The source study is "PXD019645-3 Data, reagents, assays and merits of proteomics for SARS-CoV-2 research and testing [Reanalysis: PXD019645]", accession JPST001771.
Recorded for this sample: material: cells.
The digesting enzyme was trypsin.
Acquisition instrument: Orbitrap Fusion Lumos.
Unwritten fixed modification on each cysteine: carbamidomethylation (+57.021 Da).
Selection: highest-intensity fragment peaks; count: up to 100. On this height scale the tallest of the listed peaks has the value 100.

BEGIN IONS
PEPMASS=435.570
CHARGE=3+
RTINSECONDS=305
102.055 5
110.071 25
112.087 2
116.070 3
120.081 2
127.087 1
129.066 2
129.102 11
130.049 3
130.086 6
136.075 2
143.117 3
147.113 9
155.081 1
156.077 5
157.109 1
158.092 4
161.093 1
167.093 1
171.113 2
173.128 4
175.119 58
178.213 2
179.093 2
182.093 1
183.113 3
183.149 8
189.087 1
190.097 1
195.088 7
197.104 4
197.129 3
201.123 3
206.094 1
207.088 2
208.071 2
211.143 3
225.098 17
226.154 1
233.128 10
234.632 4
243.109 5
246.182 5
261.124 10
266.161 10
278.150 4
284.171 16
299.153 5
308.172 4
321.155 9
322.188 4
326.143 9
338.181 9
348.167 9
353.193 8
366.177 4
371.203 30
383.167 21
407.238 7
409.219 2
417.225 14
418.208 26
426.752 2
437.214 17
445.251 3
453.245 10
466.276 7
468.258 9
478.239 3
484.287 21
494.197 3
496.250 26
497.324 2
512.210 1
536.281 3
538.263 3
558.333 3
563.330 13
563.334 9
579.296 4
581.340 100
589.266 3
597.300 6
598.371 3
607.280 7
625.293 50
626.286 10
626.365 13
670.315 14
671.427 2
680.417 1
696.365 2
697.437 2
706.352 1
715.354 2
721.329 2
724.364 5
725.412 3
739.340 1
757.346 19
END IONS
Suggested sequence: STHGLEVPLSHK
Reliability: 99%
PTMs: none
Theoretical neutral mass: 1303.6884 Da
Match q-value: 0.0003
Precursor neutral mass: 1303.688 Da
Annotated peaks:
  102.06 imm E
  110.07 imm H
  129.10 y1-18
  130.09 y1-17
  143.12 int. GL-28
  147.11 y1
  161.09 a2
  167.09 int. HG-28
  171.11 int. GL
  173.13 int. LS-28
  183.11 int. LS-18
  183.15 int. PL-28
  189.09 b2
  195.09 int. HG
  197.10 int. SH-28
  197.13 int. VP
  201.12 int. LS
  207.09 int. SH-18
  211.14 int. PL
  225.10 int. SH
  266.16 y2-18
  284.17 y2
  308.17 int. HGL
  326.14 b3
  338.18 int. LSH
  353.19 y3-18
  371.20 y3
  383.17 b4
  409.22 int. THGL
  437.21 int. HGLE
  466.28 y4-18
  468.26 a5
  478.24 b5-18
  484.29 y4
  496.25 b5
  563.33 y5-18
  581.34 y5
  597.30 a6
  607.28 b6-18
  625.29 b6
  696.37 a7
  706.35 b7-18
  724.36 b7